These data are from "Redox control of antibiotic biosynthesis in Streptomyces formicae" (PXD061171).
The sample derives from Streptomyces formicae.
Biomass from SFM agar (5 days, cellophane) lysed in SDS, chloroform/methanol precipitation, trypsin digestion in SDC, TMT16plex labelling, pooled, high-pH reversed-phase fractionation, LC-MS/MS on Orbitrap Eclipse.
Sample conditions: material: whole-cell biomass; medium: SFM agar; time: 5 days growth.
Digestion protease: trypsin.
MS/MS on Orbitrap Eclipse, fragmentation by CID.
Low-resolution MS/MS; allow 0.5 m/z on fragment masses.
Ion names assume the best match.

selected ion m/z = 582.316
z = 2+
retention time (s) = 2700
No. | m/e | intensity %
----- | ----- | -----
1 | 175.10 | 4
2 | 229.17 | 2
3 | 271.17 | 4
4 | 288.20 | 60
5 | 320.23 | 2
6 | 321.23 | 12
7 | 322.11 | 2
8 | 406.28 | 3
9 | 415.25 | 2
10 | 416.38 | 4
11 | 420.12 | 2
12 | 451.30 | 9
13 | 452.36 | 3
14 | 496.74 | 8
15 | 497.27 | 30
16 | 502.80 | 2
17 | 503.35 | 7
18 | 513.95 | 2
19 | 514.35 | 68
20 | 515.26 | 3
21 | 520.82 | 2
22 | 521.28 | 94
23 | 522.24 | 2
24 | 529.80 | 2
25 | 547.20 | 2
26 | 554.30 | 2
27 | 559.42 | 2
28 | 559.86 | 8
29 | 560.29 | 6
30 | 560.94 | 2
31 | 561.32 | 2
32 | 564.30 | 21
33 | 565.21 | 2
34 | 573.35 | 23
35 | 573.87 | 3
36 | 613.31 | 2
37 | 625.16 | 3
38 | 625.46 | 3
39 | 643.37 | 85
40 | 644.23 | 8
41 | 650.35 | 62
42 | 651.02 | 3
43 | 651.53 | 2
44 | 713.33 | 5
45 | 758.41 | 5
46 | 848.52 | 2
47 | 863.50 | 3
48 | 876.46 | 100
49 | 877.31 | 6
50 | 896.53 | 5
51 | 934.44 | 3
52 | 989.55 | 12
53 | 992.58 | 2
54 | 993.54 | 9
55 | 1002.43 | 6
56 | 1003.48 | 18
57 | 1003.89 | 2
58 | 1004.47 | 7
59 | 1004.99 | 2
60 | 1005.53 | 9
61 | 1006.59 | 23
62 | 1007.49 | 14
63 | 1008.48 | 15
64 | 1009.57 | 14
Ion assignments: y1 = 175.10 | y2 = 288.20 | y4 = 514.35 | y5 = 643.37 | y6 = 758.41 | b1 = 406.28 | b2 = 521.28 | b3 = 650.35 | b5 = 876.46 | b6 = 989.55 | y2-NH3 = 271.17 | y4-NH3 = 497.27 | b2-H2O = 503.35 | prec-H2O++ = 573.35 | y4 M+1 = 515.26 | b2 M+1 = 522.24 | y5 M+1 = 644.23 | b5 M+1 = 877.31
Candidate sequences:
  [TMTpro]-TDEPELR - confident
Calculated monoisotopic mass: 1162.6155 Da; Share of listed intensity explained: 69%; Species: Streptomyces formicae; Measured neutral mass: 1162.617 Da